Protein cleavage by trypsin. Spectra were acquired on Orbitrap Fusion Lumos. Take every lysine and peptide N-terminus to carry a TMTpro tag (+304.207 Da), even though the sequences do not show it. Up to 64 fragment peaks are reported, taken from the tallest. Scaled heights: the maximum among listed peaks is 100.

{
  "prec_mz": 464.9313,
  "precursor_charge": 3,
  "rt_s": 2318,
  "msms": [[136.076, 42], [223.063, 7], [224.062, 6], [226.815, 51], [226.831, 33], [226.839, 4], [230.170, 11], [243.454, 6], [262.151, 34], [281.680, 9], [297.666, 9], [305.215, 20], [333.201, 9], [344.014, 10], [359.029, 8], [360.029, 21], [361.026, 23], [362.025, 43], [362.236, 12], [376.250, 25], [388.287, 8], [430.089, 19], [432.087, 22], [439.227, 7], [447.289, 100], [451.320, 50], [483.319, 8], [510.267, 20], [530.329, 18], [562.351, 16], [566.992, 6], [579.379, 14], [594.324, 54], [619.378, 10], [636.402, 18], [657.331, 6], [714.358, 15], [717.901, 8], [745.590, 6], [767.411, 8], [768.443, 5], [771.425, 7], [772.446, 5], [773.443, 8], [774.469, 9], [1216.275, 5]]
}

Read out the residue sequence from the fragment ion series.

Precursor neutral mass is 1391.772 Da (m/z 464.9313, charge state 3+).

y ions in order from the C-terminus, measured from water plus a proton (19.018):
y1 451.320: +432.302 = K(+304.21)
y2 579.379: +128.059 = Q
y3 636.402: +57.023 = G
Difference between MH+ and the last y ion: 756.38 = a gap of unknown composition

b ladder, starting at 1.007 for a proton, read from the N-terminus:
b1 376.250: +375.243 = A with the terminal +304.21
b2 447.289: +71.039 = A
b3 594.324: +147.035 = M(+15.99)

From b 594.324, y 636.402 and the neutral mass: 163.06 = Y

Matched to AAM[Oxidation]YGQK, 1391.773 Da calc.

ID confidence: high, 99%
What each peak is:
y1	451.320
y2	579.379
y3	636.402
b1	376.250
b2	447.289
b3	594.324
y2-17	562.351
y2-17^2	281.680
y3-17	619.378
b3-64	530.329
immonium Y	136.076
tag ion	305.215